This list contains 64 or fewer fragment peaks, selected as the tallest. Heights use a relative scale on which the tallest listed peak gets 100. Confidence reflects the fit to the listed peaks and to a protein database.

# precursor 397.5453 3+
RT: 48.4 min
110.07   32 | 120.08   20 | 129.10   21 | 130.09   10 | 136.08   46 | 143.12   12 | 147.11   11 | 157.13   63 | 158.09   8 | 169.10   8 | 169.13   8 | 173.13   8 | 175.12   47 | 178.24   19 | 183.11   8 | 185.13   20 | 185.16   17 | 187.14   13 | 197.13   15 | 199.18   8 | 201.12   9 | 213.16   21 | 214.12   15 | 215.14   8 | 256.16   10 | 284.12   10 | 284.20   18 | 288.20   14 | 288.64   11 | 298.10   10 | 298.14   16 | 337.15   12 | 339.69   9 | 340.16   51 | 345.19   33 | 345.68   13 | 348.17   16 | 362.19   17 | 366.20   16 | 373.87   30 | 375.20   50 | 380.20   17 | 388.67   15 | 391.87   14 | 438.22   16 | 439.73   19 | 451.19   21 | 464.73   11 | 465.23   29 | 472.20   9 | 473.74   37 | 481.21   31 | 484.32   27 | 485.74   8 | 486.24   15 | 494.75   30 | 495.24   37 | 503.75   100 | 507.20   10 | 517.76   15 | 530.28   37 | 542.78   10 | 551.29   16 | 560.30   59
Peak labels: -
Assignment: no peptide assigned

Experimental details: Sample origin: Moorella thermoacetica ATCC 39073. Sample details: strain: ATCC 39073. Proteins were proteolysed with trypsin. Instrument: Orbitrap Fusion Lumos, HCD.